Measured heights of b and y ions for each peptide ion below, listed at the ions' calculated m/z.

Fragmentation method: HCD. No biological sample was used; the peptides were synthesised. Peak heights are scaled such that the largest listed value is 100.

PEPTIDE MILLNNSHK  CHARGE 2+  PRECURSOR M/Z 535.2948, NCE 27
147.113 4 y(1)+
245.132 54 b(2)+
284.172 4 y(2)+
356.690 2 y(6)++
358.216 18 b(3)+
371.204 2 y(3)+
413.233 35 y(7)++
469.775 13 y(8)++
471.300 2 b(4)+
485.247 4 y(4)+
599.290 29 y(5)+
712.374 45 y(6)+
825.458 100 y(7)+
923.477 1 b(8)+
938.542 10 y(8)+

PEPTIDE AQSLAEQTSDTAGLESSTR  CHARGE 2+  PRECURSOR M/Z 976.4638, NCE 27
175.119 8 y(1)+
200.103 34 b(2)+
276.167 8 y(2)+
287.135 35 b(3)+
363.199 15 y(3)+
400.219 14 b(4)+
450.231 41 y(4)+
471.256 19 b(5)+
579.273 45 y(5)+
600.299 20 b(6)+
676.818 2 y(13)++
692.357 14 y(6)+
728.357 16 b(7)+
741.339 5 y(14)++
749.379 56 y(7)+
776.858 2 y(15)++
820.416 31 y(8)+
829.405 15 b(8)+
833.400 6 y(16)++
876.916 14 y(17)++
916.437 4 b(9)+
921.464 36 y(9)+
940.945 4 y(18)++
1031.464 5 b(10)+
1036.491 35 y(10)+
1123.523 84 y(11)+
1132.512 6 b(11)+
1203.549 5 b(12)+
1224.570 100 y(12)+
1260.570 4 b(13)+
1352.629 69 y(13)+
1373.654 5 b(14)+
1481.671 67 y(14)+
1502.697 4 b(15)+
1552.708 64 y(15)+
1589.729 2 b(16)+
1665.793 6 y(16)+
1752.825 16 y(17)+

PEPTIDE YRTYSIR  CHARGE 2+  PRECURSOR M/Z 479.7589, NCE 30
175.119 100 y(1)+
288.203 4 y(2)+
320.172 18 b(2)+
375.235 9 y(3)+
398.227 12 y(6)++
538.298 25 y(4)+
584.283 10 b(4)+
639.346 89 y(5)+
671.315 60 b(5)+
784.399 46 b(6)+

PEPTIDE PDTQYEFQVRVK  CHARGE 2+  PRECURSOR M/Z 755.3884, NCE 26
147.113 8 y(1)+
213.087 32 b(2)+
246.181 7 y(2)+
314.135 21 b(3)+
402.282 29 y(3)+
442.193 32 b(4)+
501.351 17 y(4)+
534.795 3 y(8)++
598.825 6 y(9)++
605.257 15 b(5)+
629.409 23 y(5)+
632.801 22 b(10)++
649.349 100 y(10)++
682.336 19 b(11)++
706.862 24 y(11)++
734.299 13 b(6)+
776.478 42 y(6)+
881.368 5 b(7)+
905.520 54 y(7)+
1009.426 6 b(8)+
1068.584 66 y(8)+
1108.495 6 b(9)+
1196.642 15 y(9)+
1264.596 5 b(10)+
1297.690 15 y(10)+
1412.717 8 y(11)+

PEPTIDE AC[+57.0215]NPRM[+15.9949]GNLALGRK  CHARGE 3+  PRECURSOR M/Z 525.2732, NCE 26
147.113 6 y(1)+
232.075 32 b(2)+
272.682 3 y(5)++
346.118 3 b(3)+
360.235 9 y(3)+
459.189 4 b(8)++
473.319 26 y(4)+
515.732 23 b(9)++
544.357 31 y(5)+
614.851 65 y(11)++
657.441 7 y(6)+
671.872 100 y(12)++
751.888 8 y(13)++
917.372 4 b(8)+

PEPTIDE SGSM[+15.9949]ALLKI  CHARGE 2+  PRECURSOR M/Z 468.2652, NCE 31
132.102 35 y(1)+
145.061 40 b(2)+
232.093 18 b(3)+
260.197 100 y(2)+
352.722 8 y(6)++
373.281 28 y(3)+
379.128 7 b(4)+
396.238 8 y(7)++
402.718 5 b(8)++
424.749 2 y(8)++
450.165 25 b(5)+
486.365 17 y(4)+
557.402 46 y(5)+
563.249 26 b(6)+
676.333 8 b(7)+
704.438 18 y(6)+
791.470 16 y(7)+
848.491 12 y(8)+

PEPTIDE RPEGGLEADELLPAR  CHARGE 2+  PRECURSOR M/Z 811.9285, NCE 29
175.119 32 y(1)+
254.161 30 b(2)+
343.209 21 y(3)+
383.204 31 b(3)+
456.293 5 y(4)+
527.744 7 b(10)++
569.377 27 y(5)+
584.286 7 b(11)++
698.420 100 y(6)+
733.878 8 y(14)++
739.373 19 b(7)+
884.484 24 y(8)+
925.437 81 b(9)+
1054.480 30 b(10)+
1167.564 19 b(11)+
1183.632 3 y(11)+
1240.653 33 y(12)+
1280.648 46 b(12)+
1369.696 19 y(13)+
1448.738 16 b(14)+
1466.749 34 y(14)+

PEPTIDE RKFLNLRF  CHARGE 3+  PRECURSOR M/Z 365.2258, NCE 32
143.105 2 b(2)++
166.086 14 y(1)+
216.640 16 b(3)++
273.182 5 b(4)++
285.203 36 b(2)+
322.187 27 y(2)+
330.203 4 b(5)++
432.272 34 b(3)+
435.271 94 y(3)+
545.356 14 b(4)+
549.314 100 y(4)+
659.399 5 b(5)+
662.398 26 y(5)+
772.483 1 b(6)+
809.467 4 y(6)+

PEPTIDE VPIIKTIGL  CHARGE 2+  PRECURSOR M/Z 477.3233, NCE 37
132.102 27 y(1)+
189.123 39 y(2)+
197.128 34 b(2)+
302.207 8 y(3)+
310.213 7 b(3)+
403.255 14 y(4)+
423.297 3 b(4)+
427.789 44 y(8)++
531.350 67 y(5)+
551.392 18 b(5)+
644.434 100 y(6)+
652.439 2 b(6)+
757.518 29 y(7)+
854.571 4 y(8)+

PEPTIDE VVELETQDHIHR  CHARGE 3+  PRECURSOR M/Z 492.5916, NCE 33
175.119 100 y(1)+
199.144 72 b(2)+
281.664 11 y(4)++
312.178 76 y(2)+
328.187 11 b(3)+
339.178 5 y(5)++
403.207 9 y(6)++
425.262 30 y(3)+
453.731 83 y(7)++
518.252 57 y(8)++
562.321 65 y(4)+
574.794 73 y(9)++
639.315 90 y(10)++
677.348 45 y(5)+
688.849 30 y(11)++
805.406 30 y(6)+
906.454 63 y(7)+
1035.497 36 y(8)+
1148.581 8 y(9)+